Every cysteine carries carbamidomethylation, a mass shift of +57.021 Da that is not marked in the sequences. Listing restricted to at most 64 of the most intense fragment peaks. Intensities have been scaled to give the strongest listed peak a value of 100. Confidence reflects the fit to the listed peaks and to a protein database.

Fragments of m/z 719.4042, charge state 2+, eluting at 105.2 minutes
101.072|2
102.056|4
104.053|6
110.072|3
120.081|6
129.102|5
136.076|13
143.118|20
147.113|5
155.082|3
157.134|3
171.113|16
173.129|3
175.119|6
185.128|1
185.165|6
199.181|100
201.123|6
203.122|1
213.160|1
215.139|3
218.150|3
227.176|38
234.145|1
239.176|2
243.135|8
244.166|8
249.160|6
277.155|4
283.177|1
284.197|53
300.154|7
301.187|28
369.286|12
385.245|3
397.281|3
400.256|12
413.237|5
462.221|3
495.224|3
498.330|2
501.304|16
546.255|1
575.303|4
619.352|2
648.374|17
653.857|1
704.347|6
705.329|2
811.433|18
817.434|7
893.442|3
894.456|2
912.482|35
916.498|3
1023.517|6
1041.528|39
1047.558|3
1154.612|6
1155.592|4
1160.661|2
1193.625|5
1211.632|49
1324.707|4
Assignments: immonium E = 102.06; immonium F = 120.08; y1-18 = 129.10; immonium Y = 136.08; int LG-28 = 143.12; y1 = 147.11; int GP = 155.08; int LG = 171.11; int TV-28 = 173.13; a2 = 199.18; int TV = 201.12; int LE-28 = 215.14; b2 = 227.18; int LE = 243.14; y2 = 244.17; y3-18 = 283.18; b3 = 284.20; int GLE = 300.15; y3 = 301.19; a4 = 369.29; b4 = 397.28; y4 = 400.26; int LGLE = 413.24; y5 = 501.30; y6 = 648.37; y12-18^2+ = 653.86; y7 = 811.43; y8 = 912.48; y9-18 = 1023.52; y9 = 1041.53; y10 = 1154.61; y11-18 = 1193.63; y11 = 1211.63; y12 = 1324.71
Rank 1: LLGLETYFTVGPK - confident
Mods: none
Chemical formula: C69H108N14O19
Calculated mass: 1436.7915 Da
Error: +1.6 ppm
Matched intensity: 85%
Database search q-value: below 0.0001
Protein: Ribosome-binding ATPase YchF (ychF, A1AYV4)
Position in protein: 278-290
Order not shown by the fragments: none

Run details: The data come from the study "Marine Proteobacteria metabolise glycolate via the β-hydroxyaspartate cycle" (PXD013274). Sample: Paracoccus denitrificans PD1222. Recorded for this sample: strain: PD1222; material: cells; time: mid-exponential phase; extract: SDS lysate, tryptic peptides (SP3). The enzyme used for digestion was trypsin. Recorded on Q Exactive.